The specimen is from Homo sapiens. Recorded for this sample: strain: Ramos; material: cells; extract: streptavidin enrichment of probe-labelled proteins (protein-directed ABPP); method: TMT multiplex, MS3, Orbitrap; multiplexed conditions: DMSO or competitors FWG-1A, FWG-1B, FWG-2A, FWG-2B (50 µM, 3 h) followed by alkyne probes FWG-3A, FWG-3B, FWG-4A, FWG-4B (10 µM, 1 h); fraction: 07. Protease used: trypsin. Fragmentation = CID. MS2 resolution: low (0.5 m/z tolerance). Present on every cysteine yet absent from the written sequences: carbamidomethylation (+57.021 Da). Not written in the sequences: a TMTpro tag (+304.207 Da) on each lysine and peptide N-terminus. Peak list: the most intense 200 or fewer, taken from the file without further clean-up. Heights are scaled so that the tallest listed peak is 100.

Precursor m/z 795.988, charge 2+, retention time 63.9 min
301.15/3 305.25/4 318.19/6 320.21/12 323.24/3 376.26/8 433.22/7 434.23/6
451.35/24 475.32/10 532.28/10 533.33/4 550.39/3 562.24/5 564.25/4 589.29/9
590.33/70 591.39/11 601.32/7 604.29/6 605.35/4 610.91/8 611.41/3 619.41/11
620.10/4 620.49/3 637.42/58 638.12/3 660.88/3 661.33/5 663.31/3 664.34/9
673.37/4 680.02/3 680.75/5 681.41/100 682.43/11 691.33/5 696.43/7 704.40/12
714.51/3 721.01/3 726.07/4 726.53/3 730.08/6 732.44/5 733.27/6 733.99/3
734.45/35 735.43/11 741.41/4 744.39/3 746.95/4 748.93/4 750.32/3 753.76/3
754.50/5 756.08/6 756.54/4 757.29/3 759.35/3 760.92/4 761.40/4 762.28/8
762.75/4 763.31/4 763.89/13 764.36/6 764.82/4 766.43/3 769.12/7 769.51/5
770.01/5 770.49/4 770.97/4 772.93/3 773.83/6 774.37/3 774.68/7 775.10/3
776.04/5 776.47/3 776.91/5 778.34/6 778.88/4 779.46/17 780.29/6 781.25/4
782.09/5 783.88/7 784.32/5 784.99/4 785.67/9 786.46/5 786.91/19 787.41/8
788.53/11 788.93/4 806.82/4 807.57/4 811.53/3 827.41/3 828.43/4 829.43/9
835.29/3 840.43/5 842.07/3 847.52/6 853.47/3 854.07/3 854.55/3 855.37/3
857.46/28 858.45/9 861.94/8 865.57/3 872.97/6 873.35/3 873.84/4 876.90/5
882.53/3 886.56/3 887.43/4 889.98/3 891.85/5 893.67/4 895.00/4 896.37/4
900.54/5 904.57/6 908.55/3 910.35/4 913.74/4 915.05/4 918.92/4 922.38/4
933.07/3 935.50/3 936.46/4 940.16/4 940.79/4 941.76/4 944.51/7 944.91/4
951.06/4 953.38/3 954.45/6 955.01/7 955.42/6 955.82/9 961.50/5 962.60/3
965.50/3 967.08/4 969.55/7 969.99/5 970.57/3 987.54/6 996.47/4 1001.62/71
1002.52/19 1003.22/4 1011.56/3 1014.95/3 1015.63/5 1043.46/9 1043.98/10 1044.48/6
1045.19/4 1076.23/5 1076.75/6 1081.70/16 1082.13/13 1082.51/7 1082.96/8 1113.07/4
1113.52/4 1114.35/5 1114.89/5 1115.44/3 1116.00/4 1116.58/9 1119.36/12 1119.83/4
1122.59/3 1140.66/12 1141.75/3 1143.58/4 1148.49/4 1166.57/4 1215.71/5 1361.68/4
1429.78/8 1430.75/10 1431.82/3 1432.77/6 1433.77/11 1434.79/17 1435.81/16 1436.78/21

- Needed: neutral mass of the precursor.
  First m/z − 1.00728, then × 2: 1589.961 Da.

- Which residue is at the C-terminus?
  Lysine, i.e. K.

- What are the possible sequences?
  1. AVDPGLPSVK | 0.99

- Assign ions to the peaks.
  * 376.26 = b1
* 451.35 = y1
* 475.32 = b2
* 532.28 = y2-H2O
* 550.39 = y2
* 590.33 = b3
* 591.39 = b3 M+1
* 619.41 = y3-H2O
* 637.42 = y3
* 734.45 = y4
* 735.43 = y4 M+1
* 744.39 = b5
* 786.91 = precursor-H2O++
* 847.52 = y5
* 857.46 = b6
* 858.45 = b6 M+1
* 886.56 = y6-H2O
* 904.57 = y6
* 954.45 = b7
* 1001.62 = y7
* 1002.52 = y7 M+1
* 1116.58 = y8
* 1122.59 = b9-H2O
* 1140.66 = b9
* 1141.75 = b9 M+1
* 1215.71 = y9

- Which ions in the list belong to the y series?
  y1, y2, y3, y4, y5, y6, y7, y8 and y9.

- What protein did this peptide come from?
  Methyl-CpG-binding domain protein 1 (MBD1, Q9UIS9), residues 529 to 538.

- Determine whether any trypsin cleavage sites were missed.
  No missed sites.

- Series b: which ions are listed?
  b1, b2, b3, b5, b6, b7 and b9.